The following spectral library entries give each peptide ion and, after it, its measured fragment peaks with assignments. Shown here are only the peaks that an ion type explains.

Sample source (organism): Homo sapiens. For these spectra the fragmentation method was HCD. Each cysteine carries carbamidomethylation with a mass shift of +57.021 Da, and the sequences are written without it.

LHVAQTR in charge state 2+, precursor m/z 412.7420
110.072 | 24 = immonium H; 158.093 | 2 = y(1)-NH3; 175.119 | 6 = y(1); 209.140 | 10 = internal-HV-CO; 223.156 | 14 = a(2); 237.135 | 8 = internal-HV; 251.151 | 50 = b(2); 259.141 | 3 = y(2)-NH3; 276.167 | 2 = y(2); 299.170 | 1 = internal-VAQ
350.219 | 9 = b(3); 356.199 | 44 = y(6) 2+; 387.199 | 3 = y(3)-NH3; 403.735 | 2 = p-H2O 2+; 404.228 | 4 = y(3); 458.236 | 3 = y(4)-NH3; 475.263 | 48 = y(4); 574.332 | 100 = y(5); 711.391 | 5 = y(6)
Certainty: 99%

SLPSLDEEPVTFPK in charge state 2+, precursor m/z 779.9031
120.081 | 15 = immonium F; 129.102 | 7 = y(1)-H2O; 147.113 | 10 = y(1); 157.097 | 18 = internal-PS-CO; 167.081 | 14 = internal-PS-H2O; 173.128 | 48 = a(2); 183.149 | 7 = internal-LP-CO; 185.092 | 39 = internal-PS; 201.123 | 16 = b(2); 211.144 | 7 = internal-LP
226.155 | 7 = y(2)-H2O; 244.165 | 40 = y(2); 280.165 | 24 = b(3)-H2O; 298.176 | 11 = b(3); 367.198 | 5 = b(4)-H2O; 391.233 | 16 = y(3); 413.203 | 19 = internal-PSLD; 492.281 | 10 = y(4); 542.248 | 6 = internal-PSLDE; 670.840 | 7 = y(12)-H2O 2+
671.288 | 14 = internal-PSLDEE; 679.845 | 100 = y(12) 2+; 688.403 | 35 = y(6); 817.446 | 13 = y(7); 946.488 | 19 = y(8); 950.446 | 4 = b(9)-H2O; 968.455 | 6 = b(9); 1061.514 | 46 = y(9); 1174.597 | 29 = y(10); 1261.630 | 38 = y(11)
1358.683 | 25 = y(12)
Certainty: 99%